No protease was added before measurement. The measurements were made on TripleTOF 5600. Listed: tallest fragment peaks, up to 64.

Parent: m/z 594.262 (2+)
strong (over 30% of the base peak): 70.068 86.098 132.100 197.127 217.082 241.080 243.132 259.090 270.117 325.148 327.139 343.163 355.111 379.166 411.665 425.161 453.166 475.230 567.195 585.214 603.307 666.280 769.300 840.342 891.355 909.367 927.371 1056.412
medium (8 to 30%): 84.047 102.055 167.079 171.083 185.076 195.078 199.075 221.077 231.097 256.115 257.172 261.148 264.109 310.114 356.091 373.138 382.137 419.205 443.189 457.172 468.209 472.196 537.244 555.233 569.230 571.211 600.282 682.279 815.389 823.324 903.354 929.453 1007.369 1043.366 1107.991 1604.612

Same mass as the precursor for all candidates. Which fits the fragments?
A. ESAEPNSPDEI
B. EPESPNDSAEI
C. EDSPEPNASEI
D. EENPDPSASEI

D - EENPDPSASEI. Matched fragment ions of the b and y series: 5 for A, 5 for B, 6 for C and 12 for D.

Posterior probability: 99%
Assignments:
132.100: y1
261.148: y2
603.307: y6
815.389: y8
259.090: b2
373.138: b3
585.214: b5
682.279: b6
769.300: b7
840.342: b8
927.371: b9
1056.412: b10
243.132: y2-H2O
241.080: b2-H2O
453.166: b4-NH3
567.195: b5-H2O
823.324: b8-NH3
909.367: b9-H2O
102.055: a1
231.097: a2
217.082: int. SE
343.163: int. PSAS
468.209: int. PDPSA
70.068: immonium P
86.098: immonium L/I